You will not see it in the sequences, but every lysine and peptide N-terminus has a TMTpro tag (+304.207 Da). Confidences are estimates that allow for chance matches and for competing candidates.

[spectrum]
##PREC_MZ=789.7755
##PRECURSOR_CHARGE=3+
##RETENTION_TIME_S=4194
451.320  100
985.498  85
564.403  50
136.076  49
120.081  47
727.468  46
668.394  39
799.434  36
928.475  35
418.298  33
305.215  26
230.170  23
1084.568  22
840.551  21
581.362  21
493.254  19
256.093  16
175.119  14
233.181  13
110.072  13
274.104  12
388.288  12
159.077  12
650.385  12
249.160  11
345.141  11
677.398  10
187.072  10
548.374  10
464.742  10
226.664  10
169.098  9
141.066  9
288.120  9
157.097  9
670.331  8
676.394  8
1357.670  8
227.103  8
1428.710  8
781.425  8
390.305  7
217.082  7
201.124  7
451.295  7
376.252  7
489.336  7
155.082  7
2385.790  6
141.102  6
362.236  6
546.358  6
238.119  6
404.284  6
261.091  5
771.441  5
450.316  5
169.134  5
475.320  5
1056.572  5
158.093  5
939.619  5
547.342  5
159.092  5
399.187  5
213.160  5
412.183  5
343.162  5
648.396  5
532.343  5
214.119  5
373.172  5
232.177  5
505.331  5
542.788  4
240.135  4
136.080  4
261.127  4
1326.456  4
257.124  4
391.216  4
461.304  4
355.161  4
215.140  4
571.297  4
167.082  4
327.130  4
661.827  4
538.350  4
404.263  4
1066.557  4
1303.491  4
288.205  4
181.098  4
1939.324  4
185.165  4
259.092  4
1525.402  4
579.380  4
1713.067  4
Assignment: LYSMEGVGTDAVIYLK
Chance of being right: 99%
Modified residues: only the fixed ones; Precursor error: -0.3 ppm; Matched intensity: 62%; Cleavages seen: 13 of 15; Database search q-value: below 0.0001; Protein match: [Pyruvate dehydrogenase (acetyl-transferring)] kinase isozyme 3, mitochondrial (PDK3, Q15120); Residues: 344-359; Protein's organism: Homo sapiens; Order taken from the database: G8-D10
Assigned peaks: 136.076: imm. Y, 141.066: internal GT-H2O, 157.097: internal GV, 159.077: internal GT, 185.165: internal VI-CO, 187.072: internal EG, 213.160: internal VI, 214.119: internal GVG, 217.082: internal TD, 256.093: internal GTD-H2O, 261.091: internal ME, 274.104: internal GTD, 288.120: internal TDA, 305.215: intact tag, 343.162: internal EGVG, 345.141: internal GTDA, 373.172: internal VGTD, 390.305: a1, 418.298: b1, 451.320: y1, 564.403: y2, 581.362: b2, 650.385: b3-H2O, 668.394: b3, 727.468: y3, 771.441: a4, 781.425: b4-H2O, 799.434: b4, 840.551: y4, 928.475: b5, 939.619: y5, 985.498: b6, 1056.572: a7, 1066.557: b7-H2O, 1084.568: b7, 1357.670: b10, 1428.710: b11

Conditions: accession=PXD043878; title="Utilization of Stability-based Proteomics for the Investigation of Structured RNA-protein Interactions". Species: Homo sapiens. Sample details: strain: LNCaP; material: nuclear lysate. Cleavage enzyme: trypsin. The peptide ions were fragmented by HCD; the mass spectrometer was Orbitrap Exploris 480.